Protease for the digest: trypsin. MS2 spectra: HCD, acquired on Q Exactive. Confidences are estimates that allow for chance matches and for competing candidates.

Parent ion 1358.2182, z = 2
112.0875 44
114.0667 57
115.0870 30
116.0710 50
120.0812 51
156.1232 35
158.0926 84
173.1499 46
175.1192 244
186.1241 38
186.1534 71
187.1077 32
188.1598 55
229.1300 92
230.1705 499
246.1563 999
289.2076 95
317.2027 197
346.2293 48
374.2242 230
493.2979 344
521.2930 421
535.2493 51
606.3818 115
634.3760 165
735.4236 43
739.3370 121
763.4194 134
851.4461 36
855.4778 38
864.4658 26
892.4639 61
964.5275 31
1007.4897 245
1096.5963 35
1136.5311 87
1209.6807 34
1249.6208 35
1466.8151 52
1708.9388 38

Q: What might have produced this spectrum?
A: [+229.1629]-SGFIEEDELGSILK[+229.1629]GFSSDAR (0.99)

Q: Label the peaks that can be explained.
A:
| m/z | ion |
|---|---|
| 112.0875 | Imm-R-NH3 |
| 120.0812 | Imm-F |
| 158.0926 | y1-NH3 |
| 175.1192 | y1 |
| 229.1300 | y2-NH3 |
| 230.1705 | whole tag |
| 246.1563 | y2 |
| 289.2076 | a1 |
| 317.2027 | b1 |
| 346.2293 | a2 |
| 374.2242 | b2 |
| 493.2979 | a3 |
| 521.2930 | b3 |
| 535.2493 | y5 |
| 606.3818 | a4 |
| 634.3760 | b4 |
| 735.4236 | a5 |
| 739.3370 | y7 |
| 763.4194 | b5 |
| 864.4658 | a6 |
| 892.4639 | b6 |
| 1007.4897 | b7 |
| 1096.5963 | y8 |
| 1136.5311 | b8 |
| 1209.6807 | y9 |
| 1249.6208 | b9 |
| 1466.8151 | y12 |
| 1708.9388 | y14 |

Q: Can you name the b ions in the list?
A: b1, b2, b3, b4, b5, b6, b7, b8 and b9.

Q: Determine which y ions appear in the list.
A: y1, y2, y5, y7, y8, y9, y12 and y14.